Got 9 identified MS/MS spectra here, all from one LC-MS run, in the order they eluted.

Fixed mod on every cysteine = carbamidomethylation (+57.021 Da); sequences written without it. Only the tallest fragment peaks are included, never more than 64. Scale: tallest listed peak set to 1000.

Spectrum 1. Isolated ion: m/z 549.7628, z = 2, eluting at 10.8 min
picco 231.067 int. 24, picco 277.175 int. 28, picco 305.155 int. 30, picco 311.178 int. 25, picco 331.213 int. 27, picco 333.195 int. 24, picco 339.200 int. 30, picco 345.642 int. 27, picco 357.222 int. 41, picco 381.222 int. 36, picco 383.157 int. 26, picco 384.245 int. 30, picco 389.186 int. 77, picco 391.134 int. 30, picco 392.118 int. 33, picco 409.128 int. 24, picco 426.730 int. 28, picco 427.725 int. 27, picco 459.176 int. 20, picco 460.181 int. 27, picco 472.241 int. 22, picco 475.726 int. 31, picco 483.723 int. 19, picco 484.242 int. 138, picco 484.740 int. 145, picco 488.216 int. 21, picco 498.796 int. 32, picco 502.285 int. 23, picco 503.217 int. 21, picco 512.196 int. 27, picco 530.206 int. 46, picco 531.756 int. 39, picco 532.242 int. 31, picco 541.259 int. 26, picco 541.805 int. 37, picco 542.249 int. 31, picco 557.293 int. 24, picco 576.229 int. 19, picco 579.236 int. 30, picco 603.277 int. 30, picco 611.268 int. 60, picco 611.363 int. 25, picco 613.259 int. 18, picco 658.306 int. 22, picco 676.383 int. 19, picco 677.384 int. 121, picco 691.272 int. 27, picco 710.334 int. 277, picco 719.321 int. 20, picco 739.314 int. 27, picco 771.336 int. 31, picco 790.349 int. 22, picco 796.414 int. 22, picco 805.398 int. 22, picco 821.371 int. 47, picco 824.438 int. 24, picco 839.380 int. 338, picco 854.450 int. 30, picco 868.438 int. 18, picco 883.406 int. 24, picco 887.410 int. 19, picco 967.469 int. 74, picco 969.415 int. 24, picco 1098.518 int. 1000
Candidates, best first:
1. MKEVDDAYK - 0.99
Peak annotations:
* 1098.518 = precursor+
* 839.380 = y7+
* 710.334 = y6+
* 484.740 = y8++ M+1
* 484.242 = y8++
* 389.186 = b3+
* 967.469 = y8+
* 611.268 = y5+
* 821.371 = y7-H2O+
* 771.336 = b7-H2O+
* 475.726 = y8-NH3++
* 603.277 = b5+
* 472.241 = int. KEVD
* 459.176 = int. EVDD

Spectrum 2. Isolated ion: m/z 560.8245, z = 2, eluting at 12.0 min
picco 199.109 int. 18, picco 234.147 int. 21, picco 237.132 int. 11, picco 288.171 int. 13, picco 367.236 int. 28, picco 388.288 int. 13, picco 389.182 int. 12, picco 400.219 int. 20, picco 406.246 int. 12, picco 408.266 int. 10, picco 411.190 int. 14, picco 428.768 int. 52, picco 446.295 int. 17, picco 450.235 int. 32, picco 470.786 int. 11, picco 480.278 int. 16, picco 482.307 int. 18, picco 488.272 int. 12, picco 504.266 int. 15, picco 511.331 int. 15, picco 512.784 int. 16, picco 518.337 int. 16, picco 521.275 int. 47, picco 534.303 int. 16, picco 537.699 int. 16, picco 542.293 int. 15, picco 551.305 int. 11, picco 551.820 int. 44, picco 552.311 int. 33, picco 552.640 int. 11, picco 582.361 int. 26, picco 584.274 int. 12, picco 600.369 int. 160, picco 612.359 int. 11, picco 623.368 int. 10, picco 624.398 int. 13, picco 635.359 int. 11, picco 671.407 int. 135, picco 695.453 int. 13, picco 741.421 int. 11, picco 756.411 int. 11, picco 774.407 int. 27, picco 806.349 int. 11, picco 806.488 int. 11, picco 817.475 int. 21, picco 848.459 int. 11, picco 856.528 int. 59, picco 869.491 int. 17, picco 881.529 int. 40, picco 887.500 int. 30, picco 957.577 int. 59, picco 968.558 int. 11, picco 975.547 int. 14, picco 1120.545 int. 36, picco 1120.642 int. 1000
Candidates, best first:
1. YTGKAPGVISK - 0.99
Peak annotations:
* 1120.642 = precursor+
* 600.369 = y6+
* 671.407 = y7+
* 957.577 = y10+
* 856.528 = y9+
* 428.768 = y9++
* 521.275 = b5+
* 551.820 = precursor-H2O++
* 552.311 = precursor-NH3++
* 450.235 = b4+
* 887.500 = b9+
* 367.236 = int. PGVI
* 774.407 = b8+
* 582.361 = y6-H2O+
* 234.147 = y2+
* 869.491 = b9-H2O+
* 446.295 = y4+
* 756.411 = b8-H2O+
* 470.786 = y10-NH3++

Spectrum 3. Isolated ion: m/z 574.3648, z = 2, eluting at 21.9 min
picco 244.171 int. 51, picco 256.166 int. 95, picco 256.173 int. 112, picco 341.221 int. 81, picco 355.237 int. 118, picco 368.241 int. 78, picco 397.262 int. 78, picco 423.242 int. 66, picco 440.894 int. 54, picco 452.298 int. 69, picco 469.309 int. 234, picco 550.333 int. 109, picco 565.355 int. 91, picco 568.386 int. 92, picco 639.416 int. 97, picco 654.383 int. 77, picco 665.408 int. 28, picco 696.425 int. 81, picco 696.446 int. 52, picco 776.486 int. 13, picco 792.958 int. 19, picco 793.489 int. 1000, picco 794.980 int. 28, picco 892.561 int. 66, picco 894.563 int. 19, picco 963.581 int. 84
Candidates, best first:
1. LAAVPGAVPKPK - 0.99
Peak annotations:
* 793.489 = y8+
* 469.309 = y4+
* 355.237 = b4+
* 550.333 = int. PGAVPK
* 639.416 = y6+
* 256.166 = b3+
* 568.386 = y5+
* 565.355 = precursor-H2O++
* 963.581 = y10+
* 892.561 = y9+
* 696.446 = y7+

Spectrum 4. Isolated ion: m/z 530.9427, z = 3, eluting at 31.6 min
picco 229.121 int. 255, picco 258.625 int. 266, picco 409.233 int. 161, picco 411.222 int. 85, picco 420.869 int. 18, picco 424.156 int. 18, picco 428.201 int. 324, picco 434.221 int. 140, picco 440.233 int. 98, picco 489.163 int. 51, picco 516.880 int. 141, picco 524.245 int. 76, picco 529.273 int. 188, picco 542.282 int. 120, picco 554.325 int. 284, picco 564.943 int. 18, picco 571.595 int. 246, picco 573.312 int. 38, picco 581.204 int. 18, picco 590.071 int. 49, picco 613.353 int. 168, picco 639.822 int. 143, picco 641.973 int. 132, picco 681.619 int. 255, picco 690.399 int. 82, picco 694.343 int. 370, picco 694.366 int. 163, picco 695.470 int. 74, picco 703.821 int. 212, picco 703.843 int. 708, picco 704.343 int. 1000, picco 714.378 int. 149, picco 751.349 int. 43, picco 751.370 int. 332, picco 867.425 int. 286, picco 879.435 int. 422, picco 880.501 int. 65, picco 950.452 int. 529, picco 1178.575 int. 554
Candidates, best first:
1. AIEVEVAQGPGMPHR - 0.99
Peak annotations:
* 704.343 = y13++ M+1
* 703.843 = y13++
* 1178.575 = y11+
* 950.452 = y9+
* 879.435 = y8+
* 694.343 = y6+
* 751.370 = y7+
* 694.366 = b7-H2O+
* 409.233 = y3+
* 542.282 = b5+

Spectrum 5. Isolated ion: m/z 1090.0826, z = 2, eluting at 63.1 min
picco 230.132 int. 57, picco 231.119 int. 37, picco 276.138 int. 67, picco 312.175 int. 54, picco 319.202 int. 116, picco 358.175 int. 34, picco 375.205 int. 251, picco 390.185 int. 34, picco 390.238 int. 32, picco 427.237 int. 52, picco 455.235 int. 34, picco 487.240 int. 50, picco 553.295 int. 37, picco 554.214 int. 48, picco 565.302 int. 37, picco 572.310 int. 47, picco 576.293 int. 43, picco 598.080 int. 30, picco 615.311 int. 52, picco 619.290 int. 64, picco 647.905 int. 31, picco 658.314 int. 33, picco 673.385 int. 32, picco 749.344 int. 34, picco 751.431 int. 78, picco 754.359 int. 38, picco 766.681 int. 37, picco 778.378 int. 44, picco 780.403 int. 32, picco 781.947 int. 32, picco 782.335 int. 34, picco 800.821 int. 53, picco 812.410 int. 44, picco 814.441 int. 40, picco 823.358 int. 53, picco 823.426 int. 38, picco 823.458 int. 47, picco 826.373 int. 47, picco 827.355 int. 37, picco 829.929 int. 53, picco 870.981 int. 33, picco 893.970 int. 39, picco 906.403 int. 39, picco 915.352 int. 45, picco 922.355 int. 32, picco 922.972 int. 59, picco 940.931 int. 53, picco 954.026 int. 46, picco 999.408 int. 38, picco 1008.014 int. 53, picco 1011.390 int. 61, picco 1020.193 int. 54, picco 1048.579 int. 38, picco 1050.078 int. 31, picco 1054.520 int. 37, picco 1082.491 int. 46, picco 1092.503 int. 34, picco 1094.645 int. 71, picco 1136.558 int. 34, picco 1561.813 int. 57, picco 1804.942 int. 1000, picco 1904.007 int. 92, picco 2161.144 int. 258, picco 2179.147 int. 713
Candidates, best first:
1. QFVPM[Oxidation]PIEQQTIVVYAATK - 0.90
Peak annotations:
* 1804.942 = y16+
* 2179.147 = precursor+
* 375.205 = b3+
* 319.202 = y3+
* 1904.007 = y17+
* 751.431 = y7+
* 276.138 = b2+
* 619.290 = b5+
* 812.410 = b7-NH3+
* 893.970 = y16-H2O++
* 553.295 = y5+
* 358.175 = b3-NH3+
* 455.235 = b4-NH3+
* 390.238 = y4+

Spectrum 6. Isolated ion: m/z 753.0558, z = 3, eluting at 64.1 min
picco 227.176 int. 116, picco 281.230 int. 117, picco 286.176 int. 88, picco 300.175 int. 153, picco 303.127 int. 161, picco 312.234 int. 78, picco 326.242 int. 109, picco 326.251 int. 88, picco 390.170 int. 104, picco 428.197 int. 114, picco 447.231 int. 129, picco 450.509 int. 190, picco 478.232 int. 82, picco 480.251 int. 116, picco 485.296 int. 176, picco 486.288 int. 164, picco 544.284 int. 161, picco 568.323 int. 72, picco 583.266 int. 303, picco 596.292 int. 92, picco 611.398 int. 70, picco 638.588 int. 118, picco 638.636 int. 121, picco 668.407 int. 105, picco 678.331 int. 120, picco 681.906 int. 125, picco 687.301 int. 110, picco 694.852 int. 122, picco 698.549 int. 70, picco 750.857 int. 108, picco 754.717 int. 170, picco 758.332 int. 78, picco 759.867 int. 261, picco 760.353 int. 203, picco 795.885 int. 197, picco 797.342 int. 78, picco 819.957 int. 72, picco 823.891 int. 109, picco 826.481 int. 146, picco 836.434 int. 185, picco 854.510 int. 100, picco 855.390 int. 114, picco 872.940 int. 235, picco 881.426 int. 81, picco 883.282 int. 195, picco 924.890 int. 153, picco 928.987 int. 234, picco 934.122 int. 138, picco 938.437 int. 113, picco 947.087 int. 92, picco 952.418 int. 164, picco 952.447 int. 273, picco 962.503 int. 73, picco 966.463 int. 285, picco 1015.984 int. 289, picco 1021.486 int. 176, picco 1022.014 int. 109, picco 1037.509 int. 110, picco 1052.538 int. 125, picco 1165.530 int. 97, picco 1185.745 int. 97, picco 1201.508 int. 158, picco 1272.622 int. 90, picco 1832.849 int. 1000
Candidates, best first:
1. LLVVWGASGPLPDPPAGASHCR - 0.99
Peak annotations:
* 1832.849 = y18+
* 1015.984 = y20++
* 966.463 = y19++
* 952.447 = y9+
* 759.867 = y15++
* 826.481 = b8+
* 227.176 = b2+
* 428.197 = y8++
* 855.390 = y8+
* 687.301 = y6+
* 326.242 = b3+
* 823.891 = y17++
* 750.857 = y15-H2O++
* 668.407 = b6+
* 478.232 = int. PDPPA
* 758.332 = y7+
* 611.398 = b5+

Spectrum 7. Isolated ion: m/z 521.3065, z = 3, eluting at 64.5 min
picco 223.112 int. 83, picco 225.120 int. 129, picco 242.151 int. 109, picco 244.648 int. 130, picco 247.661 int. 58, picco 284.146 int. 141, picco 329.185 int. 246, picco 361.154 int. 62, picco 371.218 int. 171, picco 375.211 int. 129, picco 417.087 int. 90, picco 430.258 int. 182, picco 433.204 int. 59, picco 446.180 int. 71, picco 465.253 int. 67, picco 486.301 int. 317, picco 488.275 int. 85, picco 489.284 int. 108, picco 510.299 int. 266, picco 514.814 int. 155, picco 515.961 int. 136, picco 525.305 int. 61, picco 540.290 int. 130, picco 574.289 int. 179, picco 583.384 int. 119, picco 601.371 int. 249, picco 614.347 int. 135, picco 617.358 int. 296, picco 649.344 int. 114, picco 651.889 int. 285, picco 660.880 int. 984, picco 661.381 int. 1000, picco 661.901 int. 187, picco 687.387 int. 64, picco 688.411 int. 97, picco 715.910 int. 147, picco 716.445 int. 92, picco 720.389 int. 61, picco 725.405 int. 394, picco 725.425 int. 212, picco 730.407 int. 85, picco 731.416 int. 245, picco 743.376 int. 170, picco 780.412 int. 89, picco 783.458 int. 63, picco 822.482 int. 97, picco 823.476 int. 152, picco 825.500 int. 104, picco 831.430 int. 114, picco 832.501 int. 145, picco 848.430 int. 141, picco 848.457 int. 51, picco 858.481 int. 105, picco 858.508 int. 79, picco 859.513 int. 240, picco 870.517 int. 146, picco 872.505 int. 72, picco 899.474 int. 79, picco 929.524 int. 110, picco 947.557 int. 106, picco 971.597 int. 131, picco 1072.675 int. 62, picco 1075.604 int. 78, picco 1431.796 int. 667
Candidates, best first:
1. LQSYVLKEILEAR - 0.99
Peak annotations:
* 661.381 = y11++ M+1
* 660.880 = y11++
* 1431.796 = y12-NH3+
* 486.301 = y8++
* 617.358 = y10++
* 651.889 = y11-H2O++
* 601.371 = y5+
* 329.185 = b3+
* 574.289 = b5-NH3+
* 715.910 = y12-H2O++
* 832.501 = b7+
* 971.597 = y8+
* 244.648 = y4++
* 225.120 = b2-NH3+
* 242.151 = b2+
* 488.275 = y4+
* 730.407 = y6+
* 858.508 = y7+
* 687.387 = b6-NH3+

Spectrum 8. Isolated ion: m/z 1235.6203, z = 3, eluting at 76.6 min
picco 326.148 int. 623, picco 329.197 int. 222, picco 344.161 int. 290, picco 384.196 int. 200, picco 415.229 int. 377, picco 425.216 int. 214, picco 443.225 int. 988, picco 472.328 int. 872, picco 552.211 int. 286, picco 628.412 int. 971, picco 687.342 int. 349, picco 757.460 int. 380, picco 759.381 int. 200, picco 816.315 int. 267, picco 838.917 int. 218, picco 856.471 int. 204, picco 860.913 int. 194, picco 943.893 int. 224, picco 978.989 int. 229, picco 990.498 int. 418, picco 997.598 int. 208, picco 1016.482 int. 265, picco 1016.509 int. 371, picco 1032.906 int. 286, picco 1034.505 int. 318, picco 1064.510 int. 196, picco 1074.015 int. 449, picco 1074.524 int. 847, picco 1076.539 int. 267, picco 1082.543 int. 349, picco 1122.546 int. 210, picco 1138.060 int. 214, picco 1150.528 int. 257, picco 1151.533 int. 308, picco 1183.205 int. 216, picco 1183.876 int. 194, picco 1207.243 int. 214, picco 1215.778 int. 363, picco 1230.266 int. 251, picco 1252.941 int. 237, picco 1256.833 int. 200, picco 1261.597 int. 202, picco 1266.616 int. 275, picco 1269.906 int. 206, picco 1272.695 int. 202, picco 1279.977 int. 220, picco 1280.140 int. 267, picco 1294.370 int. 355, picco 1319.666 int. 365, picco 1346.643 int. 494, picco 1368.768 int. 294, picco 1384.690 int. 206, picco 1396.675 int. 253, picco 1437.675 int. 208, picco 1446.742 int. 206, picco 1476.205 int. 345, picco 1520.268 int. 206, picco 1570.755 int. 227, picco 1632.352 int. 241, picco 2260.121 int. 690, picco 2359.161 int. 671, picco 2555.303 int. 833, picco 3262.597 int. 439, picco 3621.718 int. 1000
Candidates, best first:
1. AGSAGVPFFGVCPVVLDPTTGNEICTTEAEGVLALR - 0.90
Peak annotations:
* 443.225 = b6+
* 628.412 = y6+
* 472.328 = y4+
* 1074.524 = y20++ M+1
* 2555.303 = y24+
* 2260.121 = y21+
* 2359.161 = y22+
* 326.148 = b5-H2O+
* 1346.643 = b14+
* 1074.015 = y20++
* 3262.597 = y30+
* 990.498 = b11+
* 757.460 = y7+
* 415.229 = a6+
* 1016.509 = y19++
* 1319.666 = y12+
* 687.342 = b8+
* 1151.533 = b12+ M+1
* 344.161 = b5+
* 1150.528 = b12+
* 425.216 = b6-H2O+
* 1122.546 = a12+

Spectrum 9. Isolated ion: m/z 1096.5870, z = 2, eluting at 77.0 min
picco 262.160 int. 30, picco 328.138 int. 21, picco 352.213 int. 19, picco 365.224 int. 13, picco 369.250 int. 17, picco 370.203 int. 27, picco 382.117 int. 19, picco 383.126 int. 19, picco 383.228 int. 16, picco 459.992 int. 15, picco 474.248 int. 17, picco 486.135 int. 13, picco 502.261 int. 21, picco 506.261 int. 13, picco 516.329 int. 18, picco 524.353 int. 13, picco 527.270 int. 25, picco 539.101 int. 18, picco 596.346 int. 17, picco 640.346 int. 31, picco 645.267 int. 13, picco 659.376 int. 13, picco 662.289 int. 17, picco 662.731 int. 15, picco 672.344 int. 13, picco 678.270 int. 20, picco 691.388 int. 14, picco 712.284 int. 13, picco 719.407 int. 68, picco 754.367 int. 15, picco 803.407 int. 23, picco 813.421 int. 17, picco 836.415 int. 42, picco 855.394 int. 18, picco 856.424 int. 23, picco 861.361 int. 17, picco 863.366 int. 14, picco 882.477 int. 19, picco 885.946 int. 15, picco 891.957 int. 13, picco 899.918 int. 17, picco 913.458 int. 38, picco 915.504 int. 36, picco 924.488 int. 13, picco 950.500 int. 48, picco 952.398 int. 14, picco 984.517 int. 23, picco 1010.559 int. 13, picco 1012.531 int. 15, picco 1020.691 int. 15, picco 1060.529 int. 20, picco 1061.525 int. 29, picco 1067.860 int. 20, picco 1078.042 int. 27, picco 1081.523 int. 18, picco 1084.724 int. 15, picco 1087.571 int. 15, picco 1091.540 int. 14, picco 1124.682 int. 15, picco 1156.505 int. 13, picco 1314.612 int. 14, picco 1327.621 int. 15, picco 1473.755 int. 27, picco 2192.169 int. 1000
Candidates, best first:
1. [Gln->pyro-Glu]-QIGPFLDTLVDKYPGVTFAK - 0.90
Peak annotations:
* 719.407 = y7+
* 950.500 = b9-H2O+
* 1473.755 = b13+
* 984.517 = y18++
* 882.477 = y8+
* 1087.571 = precursor-H2O++
* 754.367 = b7+
* 1010.559 = y9+
* 365.224 = y3+

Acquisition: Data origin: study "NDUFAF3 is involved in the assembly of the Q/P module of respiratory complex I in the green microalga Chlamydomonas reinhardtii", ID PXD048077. The sample was taken from Chlamydomonas reinhardtii. The study asks how mitochondrial complex I, including the ferredoxin bridge and carbonic anhydrase domain, is assembled in Chlamydomonas reinhardtii, focusing on the assembly factor NDUFAF3. Mitochondria from a strain with C-terminally 3xFLAG-tagged NDUFAF3 were used for anti-FLAG immunoprecipitations, compared with wild-type mitochondria. Protein G immunoprecipitations with or without TYKY antibodies were also run, and interacting proteins were identified by mass spectrometry. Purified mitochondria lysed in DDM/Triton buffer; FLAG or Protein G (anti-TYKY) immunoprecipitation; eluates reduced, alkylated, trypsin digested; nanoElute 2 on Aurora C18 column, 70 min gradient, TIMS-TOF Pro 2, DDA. The digestion used trypsin. The instrument was Q Exactive.